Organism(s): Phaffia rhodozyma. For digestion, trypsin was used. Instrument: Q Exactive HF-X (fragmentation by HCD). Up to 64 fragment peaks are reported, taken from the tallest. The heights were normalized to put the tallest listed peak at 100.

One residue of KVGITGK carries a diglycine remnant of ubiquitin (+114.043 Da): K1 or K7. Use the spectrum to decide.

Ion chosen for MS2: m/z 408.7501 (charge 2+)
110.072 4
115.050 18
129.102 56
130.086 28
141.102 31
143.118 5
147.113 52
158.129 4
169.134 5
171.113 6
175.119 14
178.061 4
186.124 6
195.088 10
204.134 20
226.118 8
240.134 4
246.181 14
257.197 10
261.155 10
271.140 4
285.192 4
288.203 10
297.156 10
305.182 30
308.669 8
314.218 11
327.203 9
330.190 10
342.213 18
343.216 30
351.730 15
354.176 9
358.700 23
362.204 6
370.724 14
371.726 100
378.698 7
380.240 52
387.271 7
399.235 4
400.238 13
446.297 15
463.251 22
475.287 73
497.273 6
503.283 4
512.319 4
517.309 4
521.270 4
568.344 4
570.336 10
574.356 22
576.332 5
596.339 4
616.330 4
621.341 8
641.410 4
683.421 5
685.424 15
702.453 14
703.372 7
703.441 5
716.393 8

Site = K1; peptide = K[GG]VGITGK. Compatible with y1 at 147.113, y3 at 305.182 and y5 at 475.287: K1. Not compatible: K7.

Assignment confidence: 99%
Assignments: 129.102 -> y1-18, 130.086 -> y1-17, 147.113 -> y1, 186.124 -> y2-18, 204.134 -> y2, 305.182 -> y3, 314.218 -> a2, 342.213 -> b2, 399.235 -> b3, 400.238 -> p-17^2+, 475.287 -> y5, 512.319 -> b4, 574.356 -> y6, 596.339 -> b5-17